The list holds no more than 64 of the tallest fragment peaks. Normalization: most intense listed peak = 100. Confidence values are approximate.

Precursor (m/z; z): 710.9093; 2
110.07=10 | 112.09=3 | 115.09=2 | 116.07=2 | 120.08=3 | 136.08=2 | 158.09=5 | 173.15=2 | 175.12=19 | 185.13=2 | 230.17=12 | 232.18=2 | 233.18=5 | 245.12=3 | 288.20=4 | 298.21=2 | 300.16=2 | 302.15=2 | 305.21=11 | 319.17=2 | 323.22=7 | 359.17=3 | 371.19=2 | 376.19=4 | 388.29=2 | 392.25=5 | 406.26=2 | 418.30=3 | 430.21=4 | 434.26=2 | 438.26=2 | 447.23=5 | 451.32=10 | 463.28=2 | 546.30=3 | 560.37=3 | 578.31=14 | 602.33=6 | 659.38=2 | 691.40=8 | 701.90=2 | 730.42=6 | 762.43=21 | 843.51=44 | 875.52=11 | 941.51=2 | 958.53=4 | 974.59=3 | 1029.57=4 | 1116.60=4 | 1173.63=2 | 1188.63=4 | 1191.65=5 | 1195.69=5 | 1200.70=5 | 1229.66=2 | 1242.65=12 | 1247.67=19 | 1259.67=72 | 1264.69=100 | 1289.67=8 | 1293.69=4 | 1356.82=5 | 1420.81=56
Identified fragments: {"175.12": "y(1)", "319.17": "y(3)", "376.19": "y(4)", "447.23": "y(5)", "546.30": "y(6)", "659.38": "y(7)", "730.42": "y(8)", "843.51": "y(9)", "958.53": "y(10)", "1029.57": "y(11)", "392.25": "b(1)", "463.28": "b(2)", "578.31": "b(3)", "691.40": "b(4)", "762.43": "b(5)", "875.52": "b(6)", "974.59": "b(7)", "158.09": "y(1)-NH3", "245.12": "y(2)-NH3", "302.15": "y(3)-NH3", "359.17": "y(4)-NH3", "430.21": "y(5)-NH3", "941.51": "y(10)-NH3", "701.90": "prec-H2O^2+", "1420.81": "prec", "298.21": "int IAL", "300.16": "int ADI", "371.19": "int ADIA", "112.09": "imm R-NH3", "305.21": "cleaved tag"}
Suggested sequence: [TMTpro]-SADIALVAGGSR
Conf.: 99%
Modified residues: a TMTpro tag on the N-terminus
Formula: C54[13C]7H106N16[15N]2O20
Theoretical neutral mass: 1419.8006 Da
Explained intensity: 44%
Bonds covered: 10 of 11
Precursor neutral mass: 1419.804 Da

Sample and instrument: The sample comes from Homo sapiens. Proteins were subjected to digestion with trypsin. Instrument of acquisition: Q Exactive HF-X. The software merged each recognised isotope cluster into one peak at charge 1.